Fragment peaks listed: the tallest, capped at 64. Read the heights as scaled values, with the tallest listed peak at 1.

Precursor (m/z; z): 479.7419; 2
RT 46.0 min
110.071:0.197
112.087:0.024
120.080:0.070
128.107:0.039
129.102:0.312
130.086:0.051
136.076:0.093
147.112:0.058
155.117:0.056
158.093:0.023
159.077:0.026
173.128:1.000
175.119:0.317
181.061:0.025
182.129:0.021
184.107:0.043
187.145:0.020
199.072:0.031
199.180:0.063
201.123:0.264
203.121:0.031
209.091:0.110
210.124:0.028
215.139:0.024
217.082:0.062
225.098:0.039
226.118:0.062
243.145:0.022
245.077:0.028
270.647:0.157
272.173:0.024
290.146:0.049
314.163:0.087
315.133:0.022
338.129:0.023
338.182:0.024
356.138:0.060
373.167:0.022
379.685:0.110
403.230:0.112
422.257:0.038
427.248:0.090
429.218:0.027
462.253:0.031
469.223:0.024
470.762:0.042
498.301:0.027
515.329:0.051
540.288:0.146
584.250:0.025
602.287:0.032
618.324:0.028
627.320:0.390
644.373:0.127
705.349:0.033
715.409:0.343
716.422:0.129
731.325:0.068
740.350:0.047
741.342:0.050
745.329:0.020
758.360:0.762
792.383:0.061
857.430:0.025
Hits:
- TVMSHLDR (99%)
Elemental formula: C39H67N13O13S | Calculated mass: 957.4702 Da | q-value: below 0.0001 | Protein: N-acetyltaurine hydrolase (Pter, Q60866) | Measured neutral mass: 957.469 Da | Residues the ladder does not order: none
Annotated peaks: 110.071 = immonium H, 112.087 = immonium R-NH3, 158.093 = y1-NH3, 173.128 = a2, 175.119 = y1, 201.123 = b2, 225.098 = int(SH), 270.647 = y4 2+, 290.146 = y2, 314.163 = y5 2+, 338.129 = int(MSH-H2O), 338.182 = int(SHL), 356.138 = int(MSH), 379.685 = y6 2+, 403.230 = y3, 429.218 = y7 2+, 469.223 = int(MSHL), 540.288 = y4, 627.320 = y5, 740.350 = y6-H2O, 758.360 = y6, 857.430 = y7

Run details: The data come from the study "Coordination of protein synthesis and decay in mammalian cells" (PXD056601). The sample analysed here came from Mus musculus. Proteins were subjected to digestion with trypsin. Instrument and fragmentation method: Orbitrap Exploris 480, HCD.